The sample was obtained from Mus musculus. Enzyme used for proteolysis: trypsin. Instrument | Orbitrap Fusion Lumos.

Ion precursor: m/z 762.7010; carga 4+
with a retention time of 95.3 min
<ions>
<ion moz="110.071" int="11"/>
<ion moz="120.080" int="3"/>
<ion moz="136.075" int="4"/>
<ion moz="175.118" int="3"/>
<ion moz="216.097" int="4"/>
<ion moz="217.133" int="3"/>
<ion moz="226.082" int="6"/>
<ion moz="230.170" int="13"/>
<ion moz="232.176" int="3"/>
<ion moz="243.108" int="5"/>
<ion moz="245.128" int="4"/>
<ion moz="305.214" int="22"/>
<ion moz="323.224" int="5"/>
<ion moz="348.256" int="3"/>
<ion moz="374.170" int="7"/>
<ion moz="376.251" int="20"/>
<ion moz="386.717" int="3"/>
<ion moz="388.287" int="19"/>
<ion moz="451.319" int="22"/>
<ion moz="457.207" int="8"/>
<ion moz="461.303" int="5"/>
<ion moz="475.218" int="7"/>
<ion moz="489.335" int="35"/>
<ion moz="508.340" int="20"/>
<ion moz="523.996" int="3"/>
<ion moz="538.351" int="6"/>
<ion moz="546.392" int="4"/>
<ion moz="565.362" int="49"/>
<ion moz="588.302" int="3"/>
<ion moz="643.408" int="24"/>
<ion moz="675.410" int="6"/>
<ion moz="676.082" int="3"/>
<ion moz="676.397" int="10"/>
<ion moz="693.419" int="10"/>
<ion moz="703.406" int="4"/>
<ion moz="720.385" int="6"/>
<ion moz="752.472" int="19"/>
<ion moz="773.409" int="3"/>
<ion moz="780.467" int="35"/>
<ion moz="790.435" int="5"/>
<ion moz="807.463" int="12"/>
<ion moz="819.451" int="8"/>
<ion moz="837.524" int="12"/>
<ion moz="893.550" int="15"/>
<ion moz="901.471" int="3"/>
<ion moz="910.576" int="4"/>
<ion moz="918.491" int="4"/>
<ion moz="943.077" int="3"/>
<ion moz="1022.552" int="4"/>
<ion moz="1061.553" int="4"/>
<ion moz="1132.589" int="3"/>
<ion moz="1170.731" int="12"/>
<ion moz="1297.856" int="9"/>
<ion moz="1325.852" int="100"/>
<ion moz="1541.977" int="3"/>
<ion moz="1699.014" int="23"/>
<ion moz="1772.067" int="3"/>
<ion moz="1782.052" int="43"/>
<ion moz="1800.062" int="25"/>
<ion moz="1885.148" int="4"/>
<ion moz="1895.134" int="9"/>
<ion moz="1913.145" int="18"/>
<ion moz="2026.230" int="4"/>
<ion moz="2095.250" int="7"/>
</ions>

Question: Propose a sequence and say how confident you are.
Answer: [TMTpro]-ALPGHLK[TMTpro]PFETLLSQNQGGK[TMTpro] 0.99

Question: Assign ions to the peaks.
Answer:
m/z 451.319: y1+
m/z 508.340: y2+
m/z 565.362: y3+
m/z 693.419: y4+
m/z 807.463: y5+
m/z 1022.552: y7+
m/z 376.251: b1+
m/z 489.335: b2+
m/z 643.408: b4+
m/z 780.467: b5+
m/z 893.550: b6+
m/z 1325.852: b7+
m/z 523.996: b9+++
m/z 1699.014: b10+
m/z 1800.062: b11+
m/z 1913.145: b12+
m/z 2026.230: b13+
m/z 676.082: b13+++
m/z 675.410: y4-H2O+
m/z 676.397: y4-NH3+
m/z 790.435: y5-NH3+
m/z 918.491: y6-NH3+
m/z 1782.052: b11-H2O+
m/z 1895.134: b12-H2O+
m/z 2095.250: b14-H2O+
m/z 348.256: a1+
m/z 752.472: a5+
m/z 1297.856: a7+
m/z 1772.067: a11+
m/z 1885.148: a12+
m/z 216.097: internal SQ
m/z 217.133: internal PF-CO
m/z 243.108: internal QN
m/z 245.128: internal PF
m/z 374.170: internal PFE
m/z 475.218: internal PFET
m/z 546.392: internal LK[TMTpro]
m/z 588.302: internal PFETL
m/z 837.524: internal PGHLK[TMTpro]
m/z 110.071: immonium H
m/z 120.080: immonium F
m/z 305.214: tag ion

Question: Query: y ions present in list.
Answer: y1, y2, y3, y4, y5 and y7.

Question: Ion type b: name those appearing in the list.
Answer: b1, b2, b4, b5, b6, b7, b9, b10, b11, b12 and b13.